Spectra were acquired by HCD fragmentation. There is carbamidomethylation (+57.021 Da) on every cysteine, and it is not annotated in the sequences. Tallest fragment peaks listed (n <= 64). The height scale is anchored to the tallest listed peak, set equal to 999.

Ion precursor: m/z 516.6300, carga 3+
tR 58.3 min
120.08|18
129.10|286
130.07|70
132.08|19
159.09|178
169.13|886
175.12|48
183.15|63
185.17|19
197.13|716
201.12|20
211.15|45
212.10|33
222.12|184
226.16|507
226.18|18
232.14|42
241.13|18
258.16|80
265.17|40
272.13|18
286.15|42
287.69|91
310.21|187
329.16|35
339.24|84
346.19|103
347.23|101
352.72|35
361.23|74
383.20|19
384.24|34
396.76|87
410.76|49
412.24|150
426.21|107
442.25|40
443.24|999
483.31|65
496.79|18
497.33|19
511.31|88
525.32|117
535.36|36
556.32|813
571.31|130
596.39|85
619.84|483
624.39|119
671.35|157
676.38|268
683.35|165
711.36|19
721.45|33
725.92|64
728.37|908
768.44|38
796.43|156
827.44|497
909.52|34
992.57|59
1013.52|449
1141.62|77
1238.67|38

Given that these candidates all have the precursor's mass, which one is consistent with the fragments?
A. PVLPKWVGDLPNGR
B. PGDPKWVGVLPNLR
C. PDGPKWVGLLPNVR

A, i.e. PVLPKWVGDLPNGR. Count the b and y ions that match: 24 for A, 2 for B and 2 for C.

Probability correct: 99%
Annotated peaks:
  175.12 y1
  232.14 y2
  346.19 y3
  443.24 y4
  222.12 y4++
  556.32 y5
  671.35 y6
  728.37 y7
  827.44 y8
  1013.52 y9
  1141.62 y10
  571.31 y10++
  1238.67 y11
  619.84 y11++
  676.38 y12++
  725.92 y13++
  197.13 b2
  310.21 b3
  535.36 b5
  721.45 b6
  361.23 b6++
  410.76 b7++
  992.57 b9
  496.79 b9++
  329.16 y3-NH3
  426.21 y4-NH3
  169.13 a2
  183.15 internal LP-CO
  211.15 internal LP
  212.10 internal PN
  226.16 internal PK
  258.16 internal WV-CO
  272.13 internal VGD
  286.15 internal WV
  339.24 internal LPK
  412.24 internal PKW
  511.31 internal PKWV
  525.32 internal LPKW
  683.35 internal PKWVGD
  159.09 imm. W